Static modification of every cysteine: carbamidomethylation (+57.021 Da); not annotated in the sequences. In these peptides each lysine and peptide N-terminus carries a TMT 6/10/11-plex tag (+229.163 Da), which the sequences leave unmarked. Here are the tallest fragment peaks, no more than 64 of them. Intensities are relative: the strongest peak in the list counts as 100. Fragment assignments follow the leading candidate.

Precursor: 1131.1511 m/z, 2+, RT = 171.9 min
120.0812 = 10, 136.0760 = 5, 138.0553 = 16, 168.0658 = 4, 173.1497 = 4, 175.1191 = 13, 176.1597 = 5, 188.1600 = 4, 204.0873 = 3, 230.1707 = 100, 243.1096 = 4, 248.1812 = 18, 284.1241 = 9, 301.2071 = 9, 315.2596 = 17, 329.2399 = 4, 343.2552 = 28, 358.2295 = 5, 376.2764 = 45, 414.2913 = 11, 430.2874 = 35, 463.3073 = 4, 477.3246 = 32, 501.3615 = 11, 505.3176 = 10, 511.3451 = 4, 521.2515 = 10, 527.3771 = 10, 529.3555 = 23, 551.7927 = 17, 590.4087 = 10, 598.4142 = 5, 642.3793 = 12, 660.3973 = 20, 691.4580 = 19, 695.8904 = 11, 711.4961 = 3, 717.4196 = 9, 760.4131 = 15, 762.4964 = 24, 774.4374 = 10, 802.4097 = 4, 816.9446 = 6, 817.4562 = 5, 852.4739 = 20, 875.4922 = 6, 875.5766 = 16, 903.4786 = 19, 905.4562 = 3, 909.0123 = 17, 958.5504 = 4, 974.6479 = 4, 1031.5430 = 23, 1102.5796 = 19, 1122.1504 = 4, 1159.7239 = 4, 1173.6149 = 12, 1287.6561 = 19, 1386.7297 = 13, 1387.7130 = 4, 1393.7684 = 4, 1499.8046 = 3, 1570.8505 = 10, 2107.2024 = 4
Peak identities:
m/z 230.1707: cleaved tag
m/z 376.2764: y1
m/z 430.2874: b2
m/z 477.3246: y2
m/z 343.2552: b1
m/z 762.4964: y5
m/z 529.3555: b3
m/z 1031.5430: b8
m/z 660.3973: b4
m/z 691.4580: y4
m/z 1102.5796: b9
m/z 903.4786: b7
m/z 1287.6561: b11
m/z 315.2596: a1
m/z 875.5766: y6
m/z 1386.7297: b12
m/z 1173.6149: b10
m/z 501.3615: a3
m/z 590.4087: y3
m/z 774.4374: b6
m/z 1570.8505: b14
m/z 717.4196: b5
m/z 875.4922: a7
m/z 511.3451: b3-H2O
m/z 974.6479: y7
m/z 1159.7239: y9
m/z 1122.1504: prec-H2O++
m/z 1499.8046: b13
Match: ISVMGGEQAANVLATITK (99%)
Elemental formula: C93[13C]8H175N23[15N]2O30S | Calculated monoisotopic mass: 2260.2866 Da | Cleavages seen: 17 of 17 | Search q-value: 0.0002 | Protein match: Methylcrotonoyl-CoA carboxylase beta chain, mitochondrial (MCCC2, Q9HCC0) | Organism: Homo sapiens | Observed mass: 2260.288 Da | Residues the ladder does not order: none

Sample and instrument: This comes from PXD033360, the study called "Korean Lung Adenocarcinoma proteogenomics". Taxon: Homo sapiens. Conditions of this sample: material: lung tissue; clinical group: never-smoker lung adenocarcinoma without EGFR or ALK alteration; extract: tryptic peptides, high-pH reversed-phase fraction, global proteome; fraction: 21. Proteins were cut into peptides with trypsin. Instrument and fragmentation method: Q Exactive, HCD.